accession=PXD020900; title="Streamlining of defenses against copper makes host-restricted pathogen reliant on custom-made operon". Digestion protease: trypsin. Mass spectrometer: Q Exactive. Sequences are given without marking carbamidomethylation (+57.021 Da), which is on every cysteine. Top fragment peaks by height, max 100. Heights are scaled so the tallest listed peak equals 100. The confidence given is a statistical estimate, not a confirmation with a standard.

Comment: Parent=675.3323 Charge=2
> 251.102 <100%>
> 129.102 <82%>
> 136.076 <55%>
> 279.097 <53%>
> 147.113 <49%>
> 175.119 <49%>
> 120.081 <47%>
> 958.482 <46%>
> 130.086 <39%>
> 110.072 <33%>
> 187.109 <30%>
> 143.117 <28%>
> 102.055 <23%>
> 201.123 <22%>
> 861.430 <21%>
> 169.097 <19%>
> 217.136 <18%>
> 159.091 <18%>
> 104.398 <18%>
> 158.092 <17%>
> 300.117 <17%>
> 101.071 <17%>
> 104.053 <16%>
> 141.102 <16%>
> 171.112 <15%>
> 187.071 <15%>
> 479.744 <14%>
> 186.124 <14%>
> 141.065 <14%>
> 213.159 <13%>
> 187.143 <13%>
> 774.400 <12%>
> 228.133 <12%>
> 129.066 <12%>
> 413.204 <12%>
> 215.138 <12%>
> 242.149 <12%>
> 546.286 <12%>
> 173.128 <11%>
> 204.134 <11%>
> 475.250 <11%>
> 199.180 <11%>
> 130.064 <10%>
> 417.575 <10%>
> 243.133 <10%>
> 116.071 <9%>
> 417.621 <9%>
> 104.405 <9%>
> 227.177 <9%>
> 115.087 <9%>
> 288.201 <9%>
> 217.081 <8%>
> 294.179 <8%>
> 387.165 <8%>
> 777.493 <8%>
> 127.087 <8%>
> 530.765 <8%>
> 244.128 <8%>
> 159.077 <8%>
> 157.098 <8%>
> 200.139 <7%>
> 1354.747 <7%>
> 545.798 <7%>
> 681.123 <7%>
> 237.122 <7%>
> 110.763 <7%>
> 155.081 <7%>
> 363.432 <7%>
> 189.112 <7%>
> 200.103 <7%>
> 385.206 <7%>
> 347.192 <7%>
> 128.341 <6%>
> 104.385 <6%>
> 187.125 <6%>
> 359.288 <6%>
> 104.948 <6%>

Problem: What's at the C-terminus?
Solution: Lysine [K].

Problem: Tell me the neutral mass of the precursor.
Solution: 1348.650 Da, found by subtracting 1.00728 from the m/z and multiplying the difference by 2.

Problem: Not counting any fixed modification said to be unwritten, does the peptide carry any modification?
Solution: No modification to report.

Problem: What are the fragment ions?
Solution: {"Q immonium": 101.071, "E immonium": 102.055, "y1-H2O": 129.102, "y1-NH3": 130.086, "Y immonium": 136.076, "y1": 147.113, "a2": 251.102, "b2": 279.097, "int PSD": 300.117, "y3": 347.192, "int IPSD": 413.204, "y4": 475.250, "y9^2": 479.744, "y5": 546.286, "y7": 774.400, "y8": 861.430, "y9": 958.482}

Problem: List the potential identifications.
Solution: DYIPSDIAQAEK
Reliability: 99%

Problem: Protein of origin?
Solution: asparagine synthase (glutamine-hydrolyzing) (BB0123, A0A0H3LGE1), residues 538 to 549.

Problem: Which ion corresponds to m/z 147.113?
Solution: That's y1 at m/z 147.113, in other words the last residue (K), charge 1+.

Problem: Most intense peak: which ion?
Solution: m/z 251.102 is due to a2, that is, the first 2 residues (DY), charge 1+, minus CO.

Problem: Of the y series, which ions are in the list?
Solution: y1, y3, y4, y5, y7, y8 and y9.